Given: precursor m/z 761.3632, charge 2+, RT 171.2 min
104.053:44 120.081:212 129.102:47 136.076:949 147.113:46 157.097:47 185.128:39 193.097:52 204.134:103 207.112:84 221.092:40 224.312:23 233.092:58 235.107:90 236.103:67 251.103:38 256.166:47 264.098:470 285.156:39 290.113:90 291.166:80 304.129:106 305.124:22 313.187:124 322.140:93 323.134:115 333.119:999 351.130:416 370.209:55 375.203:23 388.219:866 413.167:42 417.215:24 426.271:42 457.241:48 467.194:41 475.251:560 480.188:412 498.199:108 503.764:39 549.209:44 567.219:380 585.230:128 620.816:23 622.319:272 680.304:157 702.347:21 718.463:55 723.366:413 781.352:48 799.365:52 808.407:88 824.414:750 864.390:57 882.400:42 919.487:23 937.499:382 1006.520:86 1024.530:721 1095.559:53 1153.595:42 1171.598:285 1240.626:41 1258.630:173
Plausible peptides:
* (carb)-GYSFSLTTFSPSGK [confident, 99%]
Molecular formula: C69H100N16O23 | Theoretical neutral mass: 1520.7147 Da | Precursor mass error: -1.9 ppm | Matched intensity: 91% | Protein match: Proteasome subunit alpha type-2 (PSMA2, P25787) | Precursor neutral mass: 1520.712 Da
Fragment assignments: y1+ = 147.113 | y2+ = 204.134 | y3+ = 291.166 | y4+ = 388.219 | y5+ = 475.251 | y6+ = 622.319 | y7+ = 723.366 | y8+ = 824.414 | y9+ = 937.499 | y10+ = 1024.530 | y11+ = 1171.598 | y12+ = 1258.630 | b2+ = 264.098 | b3+ = 351.130 | b4+ = 498.199 | b5+ = 585.230 | b7+ = 799.365 | y1-H2O+ = 129.102 | y4-H2O+ = 370.209 | y5-H2O+ = 457.241 | y9-H2O+ = 919.487 | y10-H2O+ = 1006.520 | y10-H2O++ = 503.764 | y11-H2O+ = 1153.595 | y12-H2O+ = 1240.626 | y12-H2O++ = 620.816 | y13-H2O++ = 702.347 | b3-H2O+ = 333.119 | b4-H2O+ = 480.188 | b5-H2O+ = 567.219 | b6-H2O+ = 680.304 | b7-H2O+ = 781.352 | b8-H2O+ = 882.400 | a2+ = 236.103 | a3+ = 323.134 | internal-SF-CO = 207.112 | internal-YS-H2O = 233.092 | internal-SF = 235.107 | internal-YS = 251.103 | internal-SFS-H2O = 304.129 | internal-SFS = 322.140 | imm(F) = 120.081 | imm(Y) = 136.076

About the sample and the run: The sample was sourced from Homo sapiens. Sample details: material: cells; strain: 143B.TK- and its rho0 derivative (mixed); method: SILAC labelling, Q Exactive; silac mix: rho0 cells versus parental 143B.TK- cells. Protein cleavage by trypsin. Fragmentation technique: HCD.